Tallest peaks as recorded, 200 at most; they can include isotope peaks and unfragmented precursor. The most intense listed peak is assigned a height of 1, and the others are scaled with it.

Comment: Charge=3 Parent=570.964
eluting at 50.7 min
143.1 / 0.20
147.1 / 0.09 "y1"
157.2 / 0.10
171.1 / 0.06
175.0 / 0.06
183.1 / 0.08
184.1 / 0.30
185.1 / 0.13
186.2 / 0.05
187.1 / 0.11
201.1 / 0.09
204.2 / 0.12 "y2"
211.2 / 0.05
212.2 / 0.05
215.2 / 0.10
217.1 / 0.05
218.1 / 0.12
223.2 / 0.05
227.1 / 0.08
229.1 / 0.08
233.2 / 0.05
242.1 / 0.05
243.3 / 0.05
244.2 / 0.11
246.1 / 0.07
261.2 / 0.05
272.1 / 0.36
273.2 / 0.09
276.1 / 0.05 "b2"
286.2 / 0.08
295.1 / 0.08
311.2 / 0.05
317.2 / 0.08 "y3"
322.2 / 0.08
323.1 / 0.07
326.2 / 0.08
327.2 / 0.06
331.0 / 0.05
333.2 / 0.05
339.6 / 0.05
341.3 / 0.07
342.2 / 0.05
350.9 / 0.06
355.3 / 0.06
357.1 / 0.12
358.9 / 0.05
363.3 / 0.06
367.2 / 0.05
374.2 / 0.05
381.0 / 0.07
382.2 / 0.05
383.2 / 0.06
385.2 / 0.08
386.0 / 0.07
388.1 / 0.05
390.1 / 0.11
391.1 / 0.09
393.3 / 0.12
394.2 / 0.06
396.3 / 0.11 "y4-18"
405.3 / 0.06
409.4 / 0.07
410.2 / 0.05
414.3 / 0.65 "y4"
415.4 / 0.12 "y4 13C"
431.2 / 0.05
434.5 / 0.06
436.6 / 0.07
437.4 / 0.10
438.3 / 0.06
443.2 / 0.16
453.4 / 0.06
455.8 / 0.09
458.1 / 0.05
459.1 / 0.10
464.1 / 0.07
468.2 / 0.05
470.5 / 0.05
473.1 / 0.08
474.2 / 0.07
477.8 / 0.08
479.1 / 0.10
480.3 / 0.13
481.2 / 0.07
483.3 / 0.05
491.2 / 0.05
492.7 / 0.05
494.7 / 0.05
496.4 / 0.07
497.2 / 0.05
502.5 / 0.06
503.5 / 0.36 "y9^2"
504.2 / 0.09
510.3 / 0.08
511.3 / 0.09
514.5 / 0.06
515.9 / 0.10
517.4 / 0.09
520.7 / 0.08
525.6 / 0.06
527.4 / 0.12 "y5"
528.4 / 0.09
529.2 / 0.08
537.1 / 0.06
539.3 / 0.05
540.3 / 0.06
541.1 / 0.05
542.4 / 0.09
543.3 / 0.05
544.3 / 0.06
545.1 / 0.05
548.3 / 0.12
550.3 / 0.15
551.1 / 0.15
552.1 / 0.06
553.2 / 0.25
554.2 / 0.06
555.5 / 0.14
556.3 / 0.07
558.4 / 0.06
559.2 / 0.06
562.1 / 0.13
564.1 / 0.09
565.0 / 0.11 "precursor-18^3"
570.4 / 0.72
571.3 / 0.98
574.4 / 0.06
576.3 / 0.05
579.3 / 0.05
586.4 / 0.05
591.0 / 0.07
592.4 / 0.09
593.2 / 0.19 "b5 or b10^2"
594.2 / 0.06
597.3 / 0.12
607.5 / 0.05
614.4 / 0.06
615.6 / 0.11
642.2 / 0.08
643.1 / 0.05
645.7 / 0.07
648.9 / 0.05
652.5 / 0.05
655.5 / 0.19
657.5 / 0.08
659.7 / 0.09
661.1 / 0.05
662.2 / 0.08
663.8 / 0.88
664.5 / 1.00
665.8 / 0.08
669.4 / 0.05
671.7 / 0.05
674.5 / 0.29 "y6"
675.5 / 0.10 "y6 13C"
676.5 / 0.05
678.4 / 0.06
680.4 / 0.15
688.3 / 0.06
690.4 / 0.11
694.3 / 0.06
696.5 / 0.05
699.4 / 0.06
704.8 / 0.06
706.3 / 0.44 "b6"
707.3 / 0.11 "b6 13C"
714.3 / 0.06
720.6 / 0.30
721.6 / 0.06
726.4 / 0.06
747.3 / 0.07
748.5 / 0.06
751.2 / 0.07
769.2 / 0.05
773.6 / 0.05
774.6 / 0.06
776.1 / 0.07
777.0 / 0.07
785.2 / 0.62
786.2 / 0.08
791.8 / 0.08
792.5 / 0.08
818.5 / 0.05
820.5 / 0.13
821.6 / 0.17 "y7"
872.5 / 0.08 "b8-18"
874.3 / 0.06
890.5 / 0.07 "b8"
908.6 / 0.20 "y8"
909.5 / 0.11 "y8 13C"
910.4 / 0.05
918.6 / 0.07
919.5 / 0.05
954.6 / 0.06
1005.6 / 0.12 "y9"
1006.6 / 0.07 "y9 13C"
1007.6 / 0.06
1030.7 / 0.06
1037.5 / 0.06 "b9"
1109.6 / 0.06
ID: M(+15.99)KDSDLPSFFIPLGK (very strong, 99%)
Modified residues: oxidation on M1 | Calculated mass: 1709.8698 Da | Matched intensity: 18% | From protein: Extracellular solute-binding protein family 1 (Ccel_2997, B8I8V9) | Organism: Ruminiclostridium cellulolyticum

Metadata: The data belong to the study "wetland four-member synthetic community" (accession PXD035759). Conditions of this sample: organism: Ruminiclostridium cellulolyticum + Desulfovibrio vulgaris + Methanospirillum hungatei + Methanosaeta concilii; strain: H10 + Hildenborough + JF-1 + GP6; material: cells (quad-culture cell pellet); medium: modified VM medium with 10 g/L cellulose. The protease used was trypsin. Fragmentation by HCD; spectra measured on LTQ Orbitrap Elite. Low-resolution MS/MS; allow 0.5 m/z on fragment masses.